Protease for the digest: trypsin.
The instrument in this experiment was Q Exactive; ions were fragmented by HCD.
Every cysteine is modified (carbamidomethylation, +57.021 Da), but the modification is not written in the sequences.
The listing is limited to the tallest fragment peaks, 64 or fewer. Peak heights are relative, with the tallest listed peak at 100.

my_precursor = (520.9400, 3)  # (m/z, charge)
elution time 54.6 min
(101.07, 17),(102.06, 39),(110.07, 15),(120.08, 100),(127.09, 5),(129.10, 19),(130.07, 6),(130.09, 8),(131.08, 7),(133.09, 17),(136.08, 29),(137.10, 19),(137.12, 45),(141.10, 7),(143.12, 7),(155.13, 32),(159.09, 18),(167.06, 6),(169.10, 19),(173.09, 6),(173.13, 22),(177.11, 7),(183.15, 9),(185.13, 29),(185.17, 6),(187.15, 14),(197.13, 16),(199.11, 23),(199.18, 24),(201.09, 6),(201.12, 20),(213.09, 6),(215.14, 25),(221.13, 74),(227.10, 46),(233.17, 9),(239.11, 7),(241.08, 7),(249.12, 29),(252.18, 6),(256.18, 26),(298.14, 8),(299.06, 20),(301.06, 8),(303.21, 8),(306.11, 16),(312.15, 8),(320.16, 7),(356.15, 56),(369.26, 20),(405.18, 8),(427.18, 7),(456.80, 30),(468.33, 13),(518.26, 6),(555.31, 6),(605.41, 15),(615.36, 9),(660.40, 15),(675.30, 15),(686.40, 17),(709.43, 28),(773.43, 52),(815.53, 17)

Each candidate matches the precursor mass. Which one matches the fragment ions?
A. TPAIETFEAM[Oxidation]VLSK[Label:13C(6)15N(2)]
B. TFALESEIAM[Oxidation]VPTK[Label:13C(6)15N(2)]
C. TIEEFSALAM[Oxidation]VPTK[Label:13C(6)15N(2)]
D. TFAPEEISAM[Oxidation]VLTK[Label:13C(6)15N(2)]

D fits best. Matched b and y ions per candidate: 2 for A, 4 for B, 3 for C and 10 for D.

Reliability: secure
Explained peaks: imm. E 102.06 | imm. F 120.08 | y1-H2O 137.12 | y1 155.13 | a2 221.13 | b2 249.12 | y2 256.18 | int(APE) 298.14 | int(SAM[Oxidation]) 306.11 | b3 320.16 | int(PEE) 356.15 | y3 369.26 | int(SAM[Oxidation]V) 405.18 | int(APEE) 427.18 | y4 468.33 | y5 615.36 | b6 675.30 | y6 686.40 | y7-CH4SO 709.43 | y7 773.43